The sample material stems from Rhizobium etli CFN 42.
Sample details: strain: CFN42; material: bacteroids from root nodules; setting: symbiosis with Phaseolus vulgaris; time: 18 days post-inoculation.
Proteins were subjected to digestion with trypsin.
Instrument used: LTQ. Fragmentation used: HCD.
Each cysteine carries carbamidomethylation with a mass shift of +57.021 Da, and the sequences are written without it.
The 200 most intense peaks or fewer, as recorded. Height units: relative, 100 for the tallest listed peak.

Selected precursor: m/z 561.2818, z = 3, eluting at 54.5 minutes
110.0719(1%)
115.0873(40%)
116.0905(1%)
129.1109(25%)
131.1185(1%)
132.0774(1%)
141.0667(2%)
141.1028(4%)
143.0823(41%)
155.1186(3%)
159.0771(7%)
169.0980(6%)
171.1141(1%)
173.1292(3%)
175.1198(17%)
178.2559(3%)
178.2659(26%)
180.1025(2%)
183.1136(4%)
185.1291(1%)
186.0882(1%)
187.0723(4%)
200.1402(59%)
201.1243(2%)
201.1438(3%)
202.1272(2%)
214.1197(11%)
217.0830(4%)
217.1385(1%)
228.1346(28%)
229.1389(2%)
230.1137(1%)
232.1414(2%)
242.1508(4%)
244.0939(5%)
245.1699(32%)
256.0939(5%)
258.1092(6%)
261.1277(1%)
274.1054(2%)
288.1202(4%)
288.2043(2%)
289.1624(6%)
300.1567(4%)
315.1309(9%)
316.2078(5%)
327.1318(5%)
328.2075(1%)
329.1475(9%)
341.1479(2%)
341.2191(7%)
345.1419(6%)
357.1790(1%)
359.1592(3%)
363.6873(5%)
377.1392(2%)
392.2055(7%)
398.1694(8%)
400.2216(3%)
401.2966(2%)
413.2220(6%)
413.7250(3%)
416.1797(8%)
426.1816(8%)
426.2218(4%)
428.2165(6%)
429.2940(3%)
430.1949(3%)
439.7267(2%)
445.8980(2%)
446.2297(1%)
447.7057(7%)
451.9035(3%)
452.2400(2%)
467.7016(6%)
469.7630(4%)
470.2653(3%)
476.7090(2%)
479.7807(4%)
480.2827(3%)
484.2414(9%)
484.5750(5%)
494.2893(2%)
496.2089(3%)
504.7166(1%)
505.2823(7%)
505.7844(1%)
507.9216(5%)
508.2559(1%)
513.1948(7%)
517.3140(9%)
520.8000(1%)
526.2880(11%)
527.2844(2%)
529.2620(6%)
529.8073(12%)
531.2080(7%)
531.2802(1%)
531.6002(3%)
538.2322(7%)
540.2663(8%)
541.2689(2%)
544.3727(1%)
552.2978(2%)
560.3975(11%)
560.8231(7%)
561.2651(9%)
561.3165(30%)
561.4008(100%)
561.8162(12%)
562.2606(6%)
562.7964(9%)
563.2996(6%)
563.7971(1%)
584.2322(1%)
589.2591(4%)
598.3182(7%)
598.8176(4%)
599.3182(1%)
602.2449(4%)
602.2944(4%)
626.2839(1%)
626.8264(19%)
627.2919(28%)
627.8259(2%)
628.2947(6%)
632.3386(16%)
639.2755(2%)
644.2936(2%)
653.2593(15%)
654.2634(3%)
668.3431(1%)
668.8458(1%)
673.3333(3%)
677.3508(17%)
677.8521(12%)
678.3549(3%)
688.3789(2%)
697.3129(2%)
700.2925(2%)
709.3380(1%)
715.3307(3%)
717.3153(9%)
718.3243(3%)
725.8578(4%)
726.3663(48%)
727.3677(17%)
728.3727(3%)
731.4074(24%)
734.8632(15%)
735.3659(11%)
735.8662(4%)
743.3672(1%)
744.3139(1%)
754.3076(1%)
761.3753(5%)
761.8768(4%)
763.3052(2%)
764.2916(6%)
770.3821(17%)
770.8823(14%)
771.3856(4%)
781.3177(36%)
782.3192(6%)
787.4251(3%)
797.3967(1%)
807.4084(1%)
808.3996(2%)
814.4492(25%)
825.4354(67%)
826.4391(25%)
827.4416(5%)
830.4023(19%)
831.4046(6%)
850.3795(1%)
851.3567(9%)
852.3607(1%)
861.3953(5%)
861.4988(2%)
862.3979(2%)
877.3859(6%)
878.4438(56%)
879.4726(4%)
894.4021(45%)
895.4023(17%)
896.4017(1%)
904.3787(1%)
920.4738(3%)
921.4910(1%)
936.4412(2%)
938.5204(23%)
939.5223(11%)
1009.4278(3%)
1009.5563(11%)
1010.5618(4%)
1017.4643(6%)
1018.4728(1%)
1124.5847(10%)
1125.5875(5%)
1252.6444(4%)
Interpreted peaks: y1 +R = 175.1198; y2 +G = 232.1414; y3 +G = 289.1624; y4 +H = 426.2218; y5 +N = 540.2663; y6 +S = 627.2919; y7 +V = 726.3663; y7(2+) = 363.6873; y8 +V = 825.4354; y8(2+) = 413.2220; y9 +I = 938.5204; y9(2+) = 469.7630; y10 +A = 1009.5563; y10(2+) = 505.2823; y11 +D = 1124.5847; y12(2+) +A = 598.3182; y13 +G = 1252.6444; y13(2+) = 626.8264; y14(2+) +T = 677.3508; y15(2+) +D = 734.8632; y16(2+) +A = 770.3821; b2 +AA = 143.0823; b3 +A = 214.1197; b4 +D = 329.1475; b5 +T = 430.1949; b9 = 744.3139; b16(2+) = 725.8578; y7-NH3 = 709.3380; y9-NH3 = 921.4910; y14-H2O(2+) = 668.3431; y16-H2O(2+) = 761.3753; a2 = 115.0873; internal-TGA = 230.1137; internal-GAD = 244.0939; internal-DTG-H2O = 256.0939; internal-AAD = 258.1092; internal-DTG = 274.1054; internal-ADT = 288.1202; internal-DAI = 300.1567; internal-GADA = 315.1309; internal-ADTG = 345.1419; internal-AADT = 359.1592; internal-VVSN = 400.2216; Imm-H = 110.0719; a2 13C = 116.0905; y8(2+) 13C = 413.7250; y9(2+) 13C = 470.2653; y10(2+) 13C = 505.7844; y5 13C = 541.2689; y12(2+) 13C = 598.8176; y12(2+) 13C2 = 599.3182; y6 13C = 628.2947; y14-H2O(2+) 13C = 668.8458; y14(2+) 13C = 677.8521; y14(2+) 13C2 = 678.3549; y7 13C = 727.3677; y7 13C2 = 728.3727; y15(2+) 13C = 735.3659; y15(2+) 13C2 = 735.8662; y16-H2O(2+) 13C = 761.8768; y16(2+) 13C = 770.8823; y16(2+) 13C2 = 771.3856; y8 13C = 826.4391; y8 13C2 = 827.4416; y9 13C = 939.5223; y10 13C = 1010.5618; y11 13C = 1125.5875
Candidates:
1. AAADTGADAIVVSNHGGR (99%)
PTMs: none | Elemental formula: C68H112N24O26 | Calculated mass: 1680.8180 Da | Intensity explained: 39% | Cleavages seen: 16 of 17 | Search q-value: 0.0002 | Protein match: L-lactate dehydrogenase (Cytochrome) protein (lldD3, Q2K5I9) | Observed mass: 1680.824 Da
Looks chimeric with: IGTPDDYADR, charge 2, m/z 561.76; its peaks: b2 = 171.1141; b5 = 484.2414; y5 = 639.2755; y6 = 754.3076; y7 = 851.3567; y9 = 1009.4278